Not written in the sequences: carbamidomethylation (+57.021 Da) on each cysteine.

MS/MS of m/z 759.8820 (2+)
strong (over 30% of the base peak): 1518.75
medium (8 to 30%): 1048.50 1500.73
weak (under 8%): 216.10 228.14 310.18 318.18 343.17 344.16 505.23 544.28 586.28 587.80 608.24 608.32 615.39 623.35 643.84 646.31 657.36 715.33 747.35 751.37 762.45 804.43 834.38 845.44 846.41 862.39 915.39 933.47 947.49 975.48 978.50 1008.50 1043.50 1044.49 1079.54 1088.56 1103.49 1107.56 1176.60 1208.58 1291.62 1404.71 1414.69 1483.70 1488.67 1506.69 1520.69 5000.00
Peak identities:
310.18  y2
544.28  y4
657.36  y5
804.43  y6
933.47  y7
1048.50  y8
1176.60  y9
1291.62  y10
646.31  y10++
1404.71  y11
228.14  b2
343.17  b3
586.28  b5
715.33  b6
862.39  b7
975.48  b8
1044.49  b9-H2O
751.37  precursor-NH3++
1518.75  precursor
505.23  internal DEFI
Candidates, best first:
  NLDKDEFISFYK | 99%
Calculated mass: 1517.7402 Da
Bond coverage: 9 of 11
Order not fixed by the main ion series: S9-F10, Y11-K12

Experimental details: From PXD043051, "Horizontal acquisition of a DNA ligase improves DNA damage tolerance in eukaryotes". The sample was taken from Adineta vaga. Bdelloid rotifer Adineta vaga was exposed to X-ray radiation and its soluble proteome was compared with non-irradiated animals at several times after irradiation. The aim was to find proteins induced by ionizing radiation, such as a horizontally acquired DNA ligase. Recorded for this sample: material: whole animal soluble protein extract. Digested with trypsin. Acquisition instrument: timsTOF Pro.